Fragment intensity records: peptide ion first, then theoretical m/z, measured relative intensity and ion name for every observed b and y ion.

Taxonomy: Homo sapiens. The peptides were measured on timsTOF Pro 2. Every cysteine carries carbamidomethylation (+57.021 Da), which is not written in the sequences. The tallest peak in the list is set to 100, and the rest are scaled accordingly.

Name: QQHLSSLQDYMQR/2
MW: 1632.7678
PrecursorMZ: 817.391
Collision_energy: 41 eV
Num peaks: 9
507.2674 100 b(4)
597.2814 53 y(4)
681.3315 56 b(6)
712.3083 42 y(5)
794.4155 60 b(7)
840.3669 45 y(6)
1040.4829 48 y(8)
1127.5150 77 y(9)
1240.5990 35 y(10)

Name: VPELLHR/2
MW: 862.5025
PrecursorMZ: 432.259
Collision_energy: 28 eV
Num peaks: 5
425.2619 4 y(3)
439.2551 49 b(4)
538.3460 100 y(4)
667.3886 91 y(5)
764.4413 51 y(6)

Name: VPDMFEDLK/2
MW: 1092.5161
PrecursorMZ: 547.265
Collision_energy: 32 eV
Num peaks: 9
260.1969 6 y(2)
312.1554 52 b(3)
375.2238 86 y(3)
504.2664 96 y(4)
651.3348 35 y(5)
782.3753 94 y(6)
834.3339 41 b(7)
897.4022 100 y(7)
994.4550 47 y(8)

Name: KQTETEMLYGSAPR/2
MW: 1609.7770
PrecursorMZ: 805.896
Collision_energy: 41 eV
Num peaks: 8
272.1717 82 y(2)
487.2511 53 b(4)
487.2623 100 y(5)
650.3256 100 y(6)
763.4097 59 y(7)
894.4502 49 y(8)
1023.4928 73 y(9)
1354.6307 84 y(12)

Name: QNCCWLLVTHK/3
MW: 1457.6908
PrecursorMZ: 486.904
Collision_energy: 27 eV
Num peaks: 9
284.1717 100 y(2)
385.2194 58 y(3)
403.1394 46 b(3)
484.2878 40 y(4)
597.3719 50 y(5)
710.4559 98 y(6)
749.2494 34 b(5)
862.3334 58 b(6)
896.5353 31 y(7)

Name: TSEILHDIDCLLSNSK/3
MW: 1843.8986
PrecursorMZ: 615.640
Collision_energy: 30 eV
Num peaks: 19
234.1448 90 y(2)
318.1296 43 b(3)
348.1877 60 y(3)
431.2137 58 b(4)
435.2198 47 y(4)
512.7509 55 b(9)^2
548.3038 63 y(5)
651.3113 100 y(11)^2
661.3879 65 y(6)
764.3954 78 y(13)^2
796.3835 22 b(7)
821.4186 69 y(7)
828.9167 52 y(14)^2
872.4327 39 y(15)^2
1024.4945 47 b(9)
1049.5295 31 y(9)
1164.5565 22 y(10)
1184.5253 13 b(10)
1410.6934 23 b(12)

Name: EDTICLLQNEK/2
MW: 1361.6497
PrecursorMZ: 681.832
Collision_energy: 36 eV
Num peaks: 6
518.2569 93 y(4)
631.3409 100 y(5)
732.3232 73 b(6)
744.4250 89 y(6)
904.4557 89 y(7)
1017.5397 62 y(8)

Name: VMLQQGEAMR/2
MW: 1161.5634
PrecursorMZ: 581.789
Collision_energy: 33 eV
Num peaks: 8
377.1966 28 y(3)
472.2588 30 b(4)
506.2391 8 y(4)
563.2606 59 y(5)
691.3192 78 y(6)
819.3777 100 y(7)
932.4619 35 y(8)
1063.5023 26 y(9)

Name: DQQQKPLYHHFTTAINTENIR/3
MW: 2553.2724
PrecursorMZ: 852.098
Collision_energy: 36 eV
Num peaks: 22
372.1514 47 b(3)
632.3362 24 y(5)
638.3151 100 b(10)^2
708.8651 79 y(12)^2
711.8493 95 b(11)^2
725.3577 54 b(6)
746.3792 70 y(6)
762.3731 70 b(12)^2
777.3946 67 y(13)^2
838.4418 61 b(7)
848.4155 34 b(14)^2
859.4632 53 y(7)
930.5003 70 y(8)
963.9947 69 y(16)^2
1001.5051 41 b(8)
1028.0421 54 y(17)^2
1031.5480 41 y(9)
1092.0714 52 y(18)^2
1132.5957 56 y(10)
1134.0457 65 b(19)^2
1138.5640 59 b(9)
1156.1007 64 y(19)^2

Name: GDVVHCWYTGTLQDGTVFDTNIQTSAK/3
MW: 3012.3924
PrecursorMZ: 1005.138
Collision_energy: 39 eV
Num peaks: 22
272.1241 69 b(3)
305.1819 89 y(3)
406.2296 93 y(4)
489.2485 53 y(9)^2
534.2882 71 y(5)
638.7744 100 b(11)^2
759.3457 96 b(13)^2
761.4152 83 y(7)
812.8943 55 y(15)^2
845.3699 46 b(15)^2
854.3614 73 b(7)
862.4629 49 y(8)
948.4709 12 y(18)^2
977.4898 85 y(9)
1017.4247 51 b(8)
1076.4757 70 b(19)^2
1118.4724 53 b(9)
1124.5582 13 y(10)
1175.4939 85 b(10)
1253.5814 7 y(22)^2
1389.6256 44 b(12)
1496.7228 53 y(14)

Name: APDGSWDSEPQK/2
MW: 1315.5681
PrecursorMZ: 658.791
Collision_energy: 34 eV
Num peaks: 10
284.1241 75 b(3)
372.2242 82 y(3)
588.2988 68 y(5)
703.3257 51 y(6)
729.2839 53 b(7)
816.3159 44 b(8)
945.3585 100 b(9)
976.4371 83 y(8)
1033.4585 76 y(9)
1148.4855 77 y(10)